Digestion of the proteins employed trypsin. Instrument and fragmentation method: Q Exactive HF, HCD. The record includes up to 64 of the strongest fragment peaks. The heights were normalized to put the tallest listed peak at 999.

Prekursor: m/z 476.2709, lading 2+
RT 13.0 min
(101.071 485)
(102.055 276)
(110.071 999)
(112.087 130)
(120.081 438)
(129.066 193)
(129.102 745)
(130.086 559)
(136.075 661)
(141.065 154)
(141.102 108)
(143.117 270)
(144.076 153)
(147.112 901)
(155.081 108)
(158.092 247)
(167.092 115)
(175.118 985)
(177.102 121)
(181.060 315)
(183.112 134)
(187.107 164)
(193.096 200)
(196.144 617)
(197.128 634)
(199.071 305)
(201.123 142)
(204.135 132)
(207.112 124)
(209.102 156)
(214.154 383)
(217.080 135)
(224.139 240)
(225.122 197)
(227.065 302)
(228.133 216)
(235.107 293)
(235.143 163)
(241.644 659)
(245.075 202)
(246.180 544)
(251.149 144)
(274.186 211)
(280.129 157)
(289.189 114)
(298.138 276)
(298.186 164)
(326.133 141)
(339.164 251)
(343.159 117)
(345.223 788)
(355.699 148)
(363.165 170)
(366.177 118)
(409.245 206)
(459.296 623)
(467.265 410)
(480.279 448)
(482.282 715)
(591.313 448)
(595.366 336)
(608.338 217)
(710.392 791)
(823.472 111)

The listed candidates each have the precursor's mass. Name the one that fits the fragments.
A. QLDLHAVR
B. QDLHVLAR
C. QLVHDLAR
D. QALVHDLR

A, which is QLDLHAVR. Number of matched b and y ions: 10 for A, 4 for B, 4 for C and 2 for D.

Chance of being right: 99%
Peak labels:
  175.118 y1
  274.186 y2
  345.223 y3
  482.282 y4
  241.644 y4(2+)
  595.366 y5
  298.186 y5(2+)
  710.392 y6
  355.699 y6(2+)
  823.472 y7
  158.092 y1-NH3
  224.139 b2-H2O
  225.122 b2-NH3
  339.164 b3-H2O
  101.071 a1
  214.154 a2
  467.265 parent-H2O(2+)
  366.177 int. DLH
  110.071 immonium H
  112.087 immonium R-NH3